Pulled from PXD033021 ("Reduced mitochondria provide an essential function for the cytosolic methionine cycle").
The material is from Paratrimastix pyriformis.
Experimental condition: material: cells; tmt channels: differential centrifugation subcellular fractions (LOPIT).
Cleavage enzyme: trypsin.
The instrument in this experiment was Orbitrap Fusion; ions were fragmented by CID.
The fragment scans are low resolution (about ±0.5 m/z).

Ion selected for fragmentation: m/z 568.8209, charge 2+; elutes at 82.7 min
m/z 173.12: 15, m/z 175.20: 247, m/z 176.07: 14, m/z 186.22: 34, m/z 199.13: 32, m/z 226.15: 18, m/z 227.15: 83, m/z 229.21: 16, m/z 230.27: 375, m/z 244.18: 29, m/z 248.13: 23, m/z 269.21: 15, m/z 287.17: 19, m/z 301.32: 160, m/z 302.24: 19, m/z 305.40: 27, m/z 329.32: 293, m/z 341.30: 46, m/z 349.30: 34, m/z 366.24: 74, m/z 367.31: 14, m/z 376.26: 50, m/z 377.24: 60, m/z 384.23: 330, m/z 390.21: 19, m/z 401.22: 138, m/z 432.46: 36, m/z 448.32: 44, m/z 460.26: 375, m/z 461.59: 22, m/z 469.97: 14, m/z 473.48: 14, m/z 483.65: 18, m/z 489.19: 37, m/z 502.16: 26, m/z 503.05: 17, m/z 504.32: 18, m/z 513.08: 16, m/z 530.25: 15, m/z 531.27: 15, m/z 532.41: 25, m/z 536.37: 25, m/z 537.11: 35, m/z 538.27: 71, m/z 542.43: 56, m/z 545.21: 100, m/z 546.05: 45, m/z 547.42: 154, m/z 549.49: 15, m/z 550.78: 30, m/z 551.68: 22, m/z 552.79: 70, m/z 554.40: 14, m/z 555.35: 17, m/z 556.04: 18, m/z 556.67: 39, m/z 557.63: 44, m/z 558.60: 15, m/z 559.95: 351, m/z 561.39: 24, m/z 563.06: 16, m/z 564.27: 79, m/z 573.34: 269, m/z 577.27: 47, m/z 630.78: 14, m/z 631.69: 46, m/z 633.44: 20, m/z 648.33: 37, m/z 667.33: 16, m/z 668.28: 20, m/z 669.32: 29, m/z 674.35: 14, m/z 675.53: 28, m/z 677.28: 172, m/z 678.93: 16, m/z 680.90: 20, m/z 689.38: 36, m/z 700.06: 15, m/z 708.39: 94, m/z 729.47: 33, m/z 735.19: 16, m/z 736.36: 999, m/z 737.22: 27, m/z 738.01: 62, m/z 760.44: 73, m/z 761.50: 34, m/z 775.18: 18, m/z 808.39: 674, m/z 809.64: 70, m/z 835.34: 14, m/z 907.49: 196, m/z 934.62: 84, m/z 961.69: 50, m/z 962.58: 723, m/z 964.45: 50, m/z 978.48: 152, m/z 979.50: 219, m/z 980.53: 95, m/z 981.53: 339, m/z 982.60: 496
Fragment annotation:
- y1 +R, 175.20
- y3 +PQ[+0.9840], 401.22
- y4 +Y, 564.27
- y5 +L, 677.28
- y6 +M, 808.39
- b1 +[+229.1629]-V, 329.32
- b2 +M, 460.26
- b3 +L, 573.34
- b4 +Y, 736.36
- b6 +PQ[+0.9840], 962.58
- a1, 301.32
- a3, 545.21
- a4, 708.39
- prec-18^2+, 559.95
- b4 isotope, 737.22
Assignment: [+229.1629]-VMLYPQ[+0.9840]R
Chance of being right: 95%
PTMs: a TMT 6/10/11-plex tag on the N-terminus and deamidation on Q6
Precursor error: +0.9 ppm
Explained intensity: 50%
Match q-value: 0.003
From protein: 60S ribosomal protein L35a-1 (PAPYR_3119, A0ABQ8UT20)
Protein positions: 102-108
Measured neutral mass: 1135.627 Da
Residues the ladder does not order: P5-Q6